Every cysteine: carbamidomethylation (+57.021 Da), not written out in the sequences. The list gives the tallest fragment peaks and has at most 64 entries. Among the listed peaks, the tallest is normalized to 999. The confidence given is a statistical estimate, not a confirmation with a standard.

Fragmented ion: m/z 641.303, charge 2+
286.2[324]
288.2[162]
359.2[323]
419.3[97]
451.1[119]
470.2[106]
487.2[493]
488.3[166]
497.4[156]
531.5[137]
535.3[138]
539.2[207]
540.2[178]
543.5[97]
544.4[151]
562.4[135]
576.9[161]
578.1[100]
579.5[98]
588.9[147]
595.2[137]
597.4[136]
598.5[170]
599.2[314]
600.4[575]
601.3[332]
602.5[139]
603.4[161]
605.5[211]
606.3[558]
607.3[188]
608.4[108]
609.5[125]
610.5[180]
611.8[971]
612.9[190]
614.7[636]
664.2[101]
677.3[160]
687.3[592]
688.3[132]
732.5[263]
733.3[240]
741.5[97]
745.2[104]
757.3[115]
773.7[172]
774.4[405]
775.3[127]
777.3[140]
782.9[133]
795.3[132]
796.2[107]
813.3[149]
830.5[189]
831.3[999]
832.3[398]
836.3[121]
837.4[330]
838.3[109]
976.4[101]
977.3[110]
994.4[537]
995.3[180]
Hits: {"SAEYGSSLQSSR[Label:13C(6)15N(4)]": "confident"}
Mods: a heavy SILAC label on R12
Formula: C45[13C]6H82N12[15N]4O22
Theoretical neutral mass: 1280.5872 Da
Matched intensity: 42%
Backbone bonds with an ion: 8 of 11
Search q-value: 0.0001
Protein match: Keratin, type II cytoskeletal 80 (KRT80, Q6KB66)
Position in protein: 285-296
Species: Homo sapiens
Neutral mass: 1280.591 Da
Stretches of unproven order: S1-A2, S10-R12
Assigned peaks:
288.2,b3
359.2,y3
451.1,b4
470.2,y4-NH3
487.2,y4
488.3,y4+i
562.4,y10²⁺
595.2,b6
600.4,y5
664.2,b7-H2O
687.3,y6
688.3,y6+i
757.3,y7-NH3
774.4,y7
775.3,y7+i
777.3,b8-H2O
795.3,b8
831.3,y8
832.3,y8+i
976.4,y9-H2O
994.4,y9
995.3,y9+i

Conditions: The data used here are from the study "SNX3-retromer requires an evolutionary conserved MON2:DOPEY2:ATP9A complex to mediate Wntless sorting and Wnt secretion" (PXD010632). The sample derives from Homo sapiens. The study identifies interaction partners of the retromer-associated sorting nexin SNX3 in human cells to understand how SNX3-retromer sorts the Wnt chaperone Wntless. GFP, GFP-SNX3 and GFP-SNX12 expressing RPE-1 cells were SILAC-labelled, immunoisolated with GFP traps, pooled and analysed together in one multiplexed LC-MS/MS dataset. The sample: strain: RPE-1; material: cell lysate; extract: GFP nanotrap immunoprecipitation; silac channels: GFP (light), GFP-SNX3 (medium), GFP-SNX12 (heavy). Proteins were digested with trypsin. Measured on LTQ Orbitrap Velos (CID). The fragment scans are low resolution (about ±0.5 m/z).